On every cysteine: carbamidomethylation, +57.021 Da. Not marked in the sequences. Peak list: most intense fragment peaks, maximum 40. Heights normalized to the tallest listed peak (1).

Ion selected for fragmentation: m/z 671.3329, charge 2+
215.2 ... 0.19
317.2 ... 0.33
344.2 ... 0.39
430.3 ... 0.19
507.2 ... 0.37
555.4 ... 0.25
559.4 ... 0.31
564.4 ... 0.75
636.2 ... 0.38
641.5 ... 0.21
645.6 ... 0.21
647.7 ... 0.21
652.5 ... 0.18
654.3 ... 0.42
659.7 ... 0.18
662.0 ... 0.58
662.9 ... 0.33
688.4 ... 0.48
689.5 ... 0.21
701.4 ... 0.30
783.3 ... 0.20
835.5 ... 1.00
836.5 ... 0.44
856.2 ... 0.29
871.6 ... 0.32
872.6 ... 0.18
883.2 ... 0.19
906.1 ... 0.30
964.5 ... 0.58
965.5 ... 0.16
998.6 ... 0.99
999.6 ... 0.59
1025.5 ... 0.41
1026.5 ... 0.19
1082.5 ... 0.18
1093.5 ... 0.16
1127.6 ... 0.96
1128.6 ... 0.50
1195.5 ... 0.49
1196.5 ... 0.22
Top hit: DVEYFEELGLK (99%)
Modifications: none | Molecular formula: C62H92N12O21 | Calculated mass: 1340.6500 Da | Error: +0.9 ppm | Bond coverage: 9 of 10 | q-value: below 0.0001 | Precursor neutral mass: 1340.651 Da
Assigned peaks: 215.2 [b2], 317.2 [y3], 344.2 [b3], 430.3 [y4], 507.2 [b4], 555.4 [y9-H2O++], 559.4 [y5], 564.4 [y9++], 654.3 [b5], 662.0 [prec-H2O++], 688.4 [y6], 689.5 [y6 13C], 783.3 [b6], 835.5 [y7], 836.5 [y7 13C], 998.6 [y8], 999.6 [y8 13C], 1025.5 [b8], 1026.5 [b8 13C], 1082.5 [b9], 1127.6 [y9], 1128.6 [y9 13C], 1195.5 [b10], 1196.5 [b10 13C]

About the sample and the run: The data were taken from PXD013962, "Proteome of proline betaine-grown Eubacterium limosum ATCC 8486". The sample material stems from Eubacterium limosum. Recorded for this sample: strain: ATCC 8486; material: cells; medium: defined medium with 50 mM proline betaine; treatment: growth substrate proline betaine. The protease used was trypsin. Mass spectrometer used: Orbitrap Fusion. The fragment scans are low resolution (about ±0.5 m/z).